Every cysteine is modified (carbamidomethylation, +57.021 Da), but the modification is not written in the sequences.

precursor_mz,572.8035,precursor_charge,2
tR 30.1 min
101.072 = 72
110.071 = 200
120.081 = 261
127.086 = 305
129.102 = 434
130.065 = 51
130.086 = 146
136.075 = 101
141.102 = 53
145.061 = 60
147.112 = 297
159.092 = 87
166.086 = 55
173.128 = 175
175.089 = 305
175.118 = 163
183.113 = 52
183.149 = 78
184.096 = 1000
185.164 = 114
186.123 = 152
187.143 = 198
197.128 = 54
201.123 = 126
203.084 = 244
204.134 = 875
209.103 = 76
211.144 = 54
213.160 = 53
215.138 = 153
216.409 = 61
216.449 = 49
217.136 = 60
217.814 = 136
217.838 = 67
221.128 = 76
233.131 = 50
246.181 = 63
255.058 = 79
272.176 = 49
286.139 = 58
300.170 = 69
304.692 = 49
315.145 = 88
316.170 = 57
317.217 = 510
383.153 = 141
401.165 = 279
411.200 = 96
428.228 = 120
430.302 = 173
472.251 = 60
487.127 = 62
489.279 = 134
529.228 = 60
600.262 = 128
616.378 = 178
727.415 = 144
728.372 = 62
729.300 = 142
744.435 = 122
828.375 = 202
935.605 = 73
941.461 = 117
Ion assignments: 317.217 [y3] | 129.102 [y1-H2O] | 147.112 [y1] | 616.378 [y5] | 430.302 [y4] | 130.086 [y1-NH3] | 201.123 [a1] | 159.092 [W immonium] | 529.228 [b5] | 286.139 [b2]
Proposed peptides:
  K(succ)GGADWLGLK | high
Modifications: succinylation on K1; Theoretical neutral mass: 1143.5924 Da; Precursor error: +0.0 ppm; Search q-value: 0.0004; Protein's organism: Mus musculus; Residues the ladder does not order: K1-G2, G3-D5, G8-L9

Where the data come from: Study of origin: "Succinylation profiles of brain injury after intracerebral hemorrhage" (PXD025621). organism=Mus musculus. Sample details: strain: C57BL/6; material: brain tissue; treatment: sham (saline injection); time: 3 days after surgery; extract: succinyllysine-enriched peptides. Enzyme: trypsin. Fragmentation by HCD; spectra measured on Q Exactive HF.